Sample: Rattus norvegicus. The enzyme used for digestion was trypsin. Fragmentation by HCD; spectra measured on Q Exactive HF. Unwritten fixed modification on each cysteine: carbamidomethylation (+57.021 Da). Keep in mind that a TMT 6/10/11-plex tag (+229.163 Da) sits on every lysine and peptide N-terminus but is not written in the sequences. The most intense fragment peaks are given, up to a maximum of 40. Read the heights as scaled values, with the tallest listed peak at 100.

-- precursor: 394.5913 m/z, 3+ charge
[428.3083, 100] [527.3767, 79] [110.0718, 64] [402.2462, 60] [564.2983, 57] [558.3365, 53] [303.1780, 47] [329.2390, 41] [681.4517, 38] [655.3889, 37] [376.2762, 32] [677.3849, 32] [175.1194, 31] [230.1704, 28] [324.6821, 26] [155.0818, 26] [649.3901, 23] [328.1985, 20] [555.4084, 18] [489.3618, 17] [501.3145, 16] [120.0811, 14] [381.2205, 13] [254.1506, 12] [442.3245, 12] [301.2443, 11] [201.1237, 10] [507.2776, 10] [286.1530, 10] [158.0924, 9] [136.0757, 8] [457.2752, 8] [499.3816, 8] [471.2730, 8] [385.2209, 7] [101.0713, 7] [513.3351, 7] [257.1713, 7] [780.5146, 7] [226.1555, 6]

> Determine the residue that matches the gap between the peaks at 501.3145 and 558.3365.
Gap: 57.0220 | Match: glycine (G) | Residue mass: 57.0215

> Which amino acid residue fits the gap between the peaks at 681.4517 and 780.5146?
The match is valine (V): gap 99.0629, residue mass 99.0684.

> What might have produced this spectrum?
#1 VVVPGVVGAR (0.99)

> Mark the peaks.
* 155.0818 = internal-PG
* 158.0924 = y1-NH3
* 175.1194 = y1
* 230.1704 = tag ion
* 254.1506 = internal-VPG
* 286.1530 = y3-NH3
* 301.2443 = a1
* 303.1780 = y3
* 328.1985 = y7²⁺
* 329.2390 = b1
* 385.2209 = y4-NH3
* 402.2462 = y4
* 428.3083 = b2
* 499.3816 = a3
* 501.3145 = y5
* 527.3767 = b3
* 558.3365 = y6
* 655.3889 = y7
* 681.4517 = b5
* 780.5146 = b6

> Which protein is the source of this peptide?
Sulfite oxidase, mitochondrial (Suox, Q07116), residues 368 to 377.

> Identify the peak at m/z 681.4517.
That's b5 at m/z 681.4517, in other words the first 5 residues (VVVPG), charge 1+.

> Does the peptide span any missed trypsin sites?
Count: 0.